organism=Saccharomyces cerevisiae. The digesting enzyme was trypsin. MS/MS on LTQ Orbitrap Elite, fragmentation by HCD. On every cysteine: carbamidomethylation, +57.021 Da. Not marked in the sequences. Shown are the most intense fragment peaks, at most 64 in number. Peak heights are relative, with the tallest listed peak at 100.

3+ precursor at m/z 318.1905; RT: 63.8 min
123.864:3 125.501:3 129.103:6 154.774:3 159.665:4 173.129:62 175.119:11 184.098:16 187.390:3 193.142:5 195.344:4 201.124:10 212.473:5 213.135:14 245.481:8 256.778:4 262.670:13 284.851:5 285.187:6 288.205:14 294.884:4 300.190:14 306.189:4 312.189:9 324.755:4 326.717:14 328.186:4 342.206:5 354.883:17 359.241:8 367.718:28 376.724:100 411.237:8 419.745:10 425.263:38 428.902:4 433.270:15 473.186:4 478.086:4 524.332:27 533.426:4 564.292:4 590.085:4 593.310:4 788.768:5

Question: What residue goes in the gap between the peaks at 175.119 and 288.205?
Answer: Observed difference: 113.086. Matching residue: leucine or isoleucine (L/I). Residue mass: 113.084.

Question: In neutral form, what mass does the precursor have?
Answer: Subtract 1.00728 from the m/z and multiply the result by 3: 951.550 Da.

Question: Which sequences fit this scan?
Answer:
1. SIK[Succinyl]VHLR - probable

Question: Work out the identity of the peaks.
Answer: 376.724 (y5²⁺), 173.129 (a2), 425.263 (y3), 524.332 (y4), 433.270 (y6²⁺), 213.135 (y3²⁺), 288.205 (y2), 262.670 (y4²⁺), 175.119 (y1), 201.124 (b2), 312.189 (p-H2O³⁺), 342.206 (internal IK[Succinyl]), 328.186 (internal K[Succinyl]V)

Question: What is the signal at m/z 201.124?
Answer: The peak at m/z 201.124 belongs to b2, i.e. the first 2 residues (SI), charge 1+.

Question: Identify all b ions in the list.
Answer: b2.

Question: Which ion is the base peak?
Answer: m/z 376.724 represents y5²⁺, namely the last 5 residues (KVHLR), charge 2+.

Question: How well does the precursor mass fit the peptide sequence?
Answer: Error in ppm: -0.5 (calculated m/z 318.1907).